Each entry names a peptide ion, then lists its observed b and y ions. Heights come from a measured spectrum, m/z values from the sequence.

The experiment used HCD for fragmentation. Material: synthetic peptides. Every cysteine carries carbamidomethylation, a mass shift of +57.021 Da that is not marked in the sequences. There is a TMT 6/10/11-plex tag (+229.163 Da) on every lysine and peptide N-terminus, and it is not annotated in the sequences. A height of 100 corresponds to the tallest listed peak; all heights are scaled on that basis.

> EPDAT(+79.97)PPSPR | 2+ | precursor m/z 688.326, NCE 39
[642.330, 5] b4
[571.292, 27] b3
[553.309, 100] y5
[456.266, 4] b2
[359.213, 48] b1
[272.172, 10] y2
[175.119, 9] y1

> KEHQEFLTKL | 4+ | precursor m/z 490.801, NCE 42
[853.530, 2] b3
[850.560, 4] y5
[716.471, 4] b2
[703.492, 12] y4
[629.353, 10] b6^2
[590.407, 44] y3
[587.428, 2] b1
[555.819, 63] b5^2
[491.298, 43] b4^2
[490.305, 1] y6^2
[489.360, 29] y2
[427.268, 100] b3^2
[419.905, 2] b6^3
[370.882, 19] b5^3
[358.739, 43] b2^2
[327.868, 25] b4^3
[294.218, 2] b1^2
[285.181, 4] b3^3
[132.102, 3] y1

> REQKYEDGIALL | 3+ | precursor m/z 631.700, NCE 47
[1464.785, 3] b8
[1407.763, 2] b7
[893.461, 2] y8
[824.957, 1] b10^2
[789.438, 8] b9^2
[732.896, 76] b8^2
[704.385, 100] b7^2
[689.893, 1] y10^2
[646.872, 20] b6^2
[643.372, 8] b3
[601.356, 1] y6
[582.351, 5] b5^2
[515.314, 9] b2
[500.819, 7] b4^2
[486.329, 2] y5
[386.271, 12] b1
[322.190, 3] b3^2
[258.161, 3] b2^2
[245.186, 15] y2
[193.639, 3] b1^2
[132.102, 20] y1

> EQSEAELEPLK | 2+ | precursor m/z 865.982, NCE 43
[1145.552, 6] b8
[1016.510, 11] b7
[957.582, 1] y6
[903.426, 49] b6
[828.539, 3] y5
[774.383, 36] b5
[715.455, 6] y4
[703.346, 51] b4
[586.413, 61] y3
[574.303, 25] b3
[489.360, 14] y2
[487.271, 44] b2
[376.276, 92] y1
[359.213, 100] b1

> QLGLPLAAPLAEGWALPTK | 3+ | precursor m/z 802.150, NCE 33
[1460.867, 3] b13
[1203.766, 5] b10
[1130.641, 2] y8
[1001.598, 5] y7
[993.629, 62] b8
[944.577, 5] y6
[922.592, 15] b7
[851.555, 9] b6
[758.497, 19] y5
[706.411, 3] y11^2
[687.460, 26] y4
[641.418, 24] b4
[574.376, 100] y3
[528.334, 4] b3
[477.323, 5] y2
[376.276, 13] y1
[358.229, 2] b1
[287.692, 5] y3^2

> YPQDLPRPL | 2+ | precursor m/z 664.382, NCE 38
[1099.610, 4] b7
[943.509, 2] b6
[935.531, 67] y8
[846.456, 19] b5
[838.478, 3] y7
[733.372, 87] b4
[710.420, 6] y6
[618.345, 6] b3
[598.835, 2] b8^2
[595.393, 100] y5
[550.309, 35] b7^2
[490.286, 2] b2
[482.309, 32] y4
[468.269, 6] y8^2
[393.234, 100] b1
[385.256, 5] y3
[229.155, 41] y2

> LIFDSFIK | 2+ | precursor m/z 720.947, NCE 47
[1098.640, 1] y7
[985.556, 4] y6
[952.534, 4] b6
[838.487, 4] y5
[805.466, 11] b5
[723.460, 12] y4
[718.434, 28] b4
[636.428, 5] y3
[603.407, 7] b3
[489.360, 14] y2
[456.338, 32] b2
[376.276, 48] y1
[343.254, 100] b1

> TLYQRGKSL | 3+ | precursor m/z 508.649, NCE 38
[948.546, 3] b6
[735.424, 11] b4
[633.413, 53] y4
[607.365, 52] b3
[597.364, 21] y8^2
[576.392, 11] y3
[540.822, 16] y7^2
[474.777, 2] b6^2
[459.290, 10] y6^2
[446.266, 23] b5^2
[444.302, 100] b2
[395.261, 7] y5^2
[331.218, 34] b1
[219.134, 17] y2
[132.102, 9] y1

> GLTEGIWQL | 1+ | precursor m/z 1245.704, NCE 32
[1114.609, 34] b8
[986.551, 52] b7
[800.472, 100] b6
[687.387, 97] b5
[630.366, 49] b4
[501.323, 24] b3
[446.240, 4] y3
[400.276, 22] b2
[287.192, 11] b1

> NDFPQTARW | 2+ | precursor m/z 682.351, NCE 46
[1020.490, 7] y8
[905.463, 11] y7
[831.420, 6] b5
[758.394, 6] y6
[703.361, 5] b4
[661.342, 3] y5
[606.308, 51] b3
[533.283, 2] y4
[459.240, 100] b2
[432.235, 3] y3
[361.198, 3] y2
[344.213, 12] b1
[205.097, 4] y1

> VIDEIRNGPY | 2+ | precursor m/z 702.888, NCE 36
[1076.537, 82] y9
[963.453, 36] y8
[955.577, 6] b6
[848.426, 100] y7
[799.476, 41] b5
[719.383, 83] y6
[686.392, 97] b4
[612.351, 7] b9^2
[606.299, 12] y5
[563.825, 11] b8^2
[557.350, 97] b3
[535.314, 11] b7^2
[478.292, 29] b6^2
[450.198, 3] y4
[442.323, 20] b2
[336.155, 11] y3
[329.239, 58] b1
[279.134, 42] y2
[182.081, 3] y1

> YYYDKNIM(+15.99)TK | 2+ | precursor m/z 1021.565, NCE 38
[1649.897, 3] y9
[1418.772, 26] b7
[1305.688, 39] b6
[1191.645, 21] b5
[834.387, 94] b4
[783.407, 5] b8^2
[719.360, 21] b3
[709.890, 13] b7^2
[653.348, 20] b6^2
[624.359, 10] y3
[604.875, 22] y6^2
[596.326, 6] b5^2
[556.297, 55] b2
[477.323, 46] y2
[393.234, 83] b1
[376.276, 100] y1